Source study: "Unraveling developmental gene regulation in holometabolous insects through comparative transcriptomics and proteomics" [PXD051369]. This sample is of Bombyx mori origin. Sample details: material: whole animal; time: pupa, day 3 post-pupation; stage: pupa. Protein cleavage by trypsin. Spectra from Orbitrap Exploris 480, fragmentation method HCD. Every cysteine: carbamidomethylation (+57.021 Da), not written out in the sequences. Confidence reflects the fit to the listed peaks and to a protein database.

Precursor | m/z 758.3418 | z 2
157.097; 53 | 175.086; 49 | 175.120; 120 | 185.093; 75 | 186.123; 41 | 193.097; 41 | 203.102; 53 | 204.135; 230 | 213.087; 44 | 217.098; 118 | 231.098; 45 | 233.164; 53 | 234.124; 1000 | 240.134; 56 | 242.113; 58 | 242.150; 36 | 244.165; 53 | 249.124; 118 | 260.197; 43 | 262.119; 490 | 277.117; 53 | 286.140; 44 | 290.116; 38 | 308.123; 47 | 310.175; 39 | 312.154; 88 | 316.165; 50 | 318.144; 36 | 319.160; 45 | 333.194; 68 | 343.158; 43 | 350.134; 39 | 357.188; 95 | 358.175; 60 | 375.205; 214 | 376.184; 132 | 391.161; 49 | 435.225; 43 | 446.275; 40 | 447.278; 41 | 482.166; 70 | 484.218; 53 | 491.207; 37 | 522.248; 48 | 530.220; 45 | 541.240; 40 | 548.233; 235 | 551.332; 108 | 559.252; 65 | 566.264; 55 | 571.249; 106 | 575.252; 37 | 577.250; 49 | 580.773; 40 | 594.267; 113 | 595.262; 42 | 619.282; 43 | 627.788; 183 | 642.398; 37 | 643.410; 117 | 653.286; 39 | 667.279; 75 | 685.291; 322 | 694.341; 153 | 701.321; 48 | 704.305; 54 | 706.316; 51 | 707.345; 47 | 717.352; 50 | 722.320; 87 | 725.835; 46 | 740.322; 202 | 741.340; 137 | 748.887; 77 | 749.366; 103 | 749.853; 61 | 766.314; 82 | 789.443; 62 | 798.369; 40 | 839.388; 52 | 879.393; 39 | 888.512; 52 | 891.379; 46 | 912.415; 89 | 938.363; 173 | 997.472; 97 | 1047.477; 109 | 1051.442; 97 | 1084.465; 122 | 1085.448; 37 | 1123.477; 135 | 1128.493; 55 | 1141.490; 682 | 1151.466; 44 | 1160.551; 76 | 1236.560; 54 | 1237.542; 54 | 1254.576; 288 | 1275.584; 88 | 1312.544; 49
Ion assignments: 234.124 is a2+; 1141.490 is y12+; 262.119 is b2+; 685.291 is y7+; 1254.576 is y13+; 548.233 is y6+; 204.135 is y2+; 375.205 is b3+; 627.788 is y13++; 1123.477 is b11-NH3+; 376.184 is y4+; 1084.465 is y11+; 571.249 is y12++; 357.188 is b3-H2O+; 912.415 is y9+; 667.279 is y7-H2O+; 358.175 is b3-NH3+; 1237.542 is y13-NH3+; 1236.560 is y13-H2O+; 1312.544 is b13+; 701.321 is y14++; 319.160 is y3+; 530.220 is y6-H2O+; 619.282 is y13-NH3++; 186.123 is y2-H2O+; 798.369 is y8+; 491.207 is y5+
Best hit: NFLGGDNIHGDGN(+0.98)GK 0.99
Calculated monoisotopic mass: 1514.6750 Da
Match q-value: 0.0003
Observed mass: 1514.669 Da